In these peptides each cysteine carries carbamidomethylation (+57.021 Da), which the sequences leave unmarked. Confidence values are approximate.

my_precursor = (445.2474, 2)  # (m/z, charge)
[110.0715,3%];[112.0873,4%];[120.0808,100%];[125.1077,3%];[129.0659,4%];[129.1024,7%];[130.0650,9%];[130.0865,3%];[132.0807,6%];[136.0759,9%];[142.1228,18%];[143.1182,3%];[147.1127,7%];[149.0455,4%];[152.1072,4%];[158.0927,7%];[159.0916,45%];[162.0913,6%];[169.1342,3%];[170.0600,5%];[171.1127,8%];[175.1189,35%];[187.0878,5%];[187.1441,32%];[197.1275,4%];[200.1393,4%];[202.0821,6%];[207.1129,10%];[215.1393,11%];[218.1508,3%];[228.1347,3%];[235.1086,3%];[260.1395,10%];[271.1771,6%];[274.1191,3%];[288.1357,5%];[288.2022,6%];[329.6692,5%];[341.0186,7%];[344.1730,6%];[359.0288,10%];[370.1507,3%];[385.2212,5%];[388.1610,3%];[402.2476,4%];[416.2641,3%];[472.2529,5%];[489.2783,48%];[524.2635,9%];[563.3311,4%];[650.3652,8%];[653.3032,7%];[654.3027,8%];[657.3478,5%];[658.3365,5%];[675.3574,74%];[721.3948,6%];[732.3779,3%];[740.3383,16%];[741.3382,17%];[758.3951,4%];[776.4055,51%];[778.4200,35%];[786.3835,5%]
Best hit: ITWSNIR
Conf.: almost certain, 99%
Could also be: none close
Elemental formula: C40H64N12O11
Calculated monoisotopic mass: 888.4818 Da
Mass error: -1.7 ppm
Bond coverage: 6 of 6
Source protein: V-type proton ATPase catalytic subunit A (ATP6V1A, G1SR29)
Residues: 533-539
Species: Oryctolagus cuniculus
Fragment ions:
[110.0715,3%] = ?;[112.0873,4%] = Imm-R-NH3;[120.0808,100%] = ?;[125.1077,3%] = ?;[129.0659,4%] = ?;[129.1024,7%] = ?;[130.0650,9%] = ?;[130.0865,3%] = ?;[132.0807,6%] = ?;[136.0759,9%] = ?;[142.1228,18%] = ?;[143.1182,3%] = ?;[147.1127,7%] = ?;[149.0455,4%] = ?;[152.1072,4%] = ?;[158.0927,7%] = y1-NH3;[159.0916,45%] = Imm-W;[162.0913,6%] = ?;[169.1342,3%] = ?;[170.0600,5%] = ?;[171.1127,8%] = ?;[175.1189,35%] = y1;[187.0878,5%] = ?;[187.1441,32%] = a2;[197.1275,4%] = b2-H2O;[200.1393,4%] = int NI-CO;[202.0821,6%] = int SN;[207.1129,10%] = ?;[215.1393,11%] = b2;[218.1508,3%] = ?;[228.1347,3%] = int NI;[235.1086,3%] = ?;[260.1395,10%] = int TW-CO;[271.1771,6%] = y2-NH3;[274.1191,3%] = int WS;[288.1357,5%] = int TW;[288.2022,6%] = y2;[329.6692,5%] = y5-NH3++;[341.0186,7%] = ?;[344.1730,6%] = ?;[359.0288,10%] = ?;[370.1507,3%] = int WSN-H2O;[385.2212,5%] = y3-NH3;[388.1610,3%] = int WSN;[402.2476,4%] = y3;[416.2641,3%] = ?;[472.2529,5%] = y4-NH3;[489.2783,48%] = y4;[524.2635,9%] = ?;[563.3311,4%] = ?;[650.3652,8%] = ?;[653.3032,7%] = ?;[654.3027,8%] = ?;[657.3478,5%] = y5-H2O;[658.3365,5%] = y5-NH3;[675.3574,74%] = y5;[721.3948,6%] = ?;[732.3779,3%] = ?;[740.3383,16%] = ?;[741.3382,17%] = ?;[758.3951,4%] = y6-H2O;[776.4055,51%] = y6;[778.4200,35%] = ?;[786.3835,5%] = ?

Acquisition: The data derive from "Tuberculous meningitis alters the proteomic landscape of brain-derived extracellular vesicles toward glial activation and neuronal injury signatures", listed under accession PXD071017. Organism(s): Oryctolagus cuniculus. The sample: material: brain-derived extracellular vesicles. The proteins were cleaved with trypsin. Spectrometer: Orbitrap Exploris 240.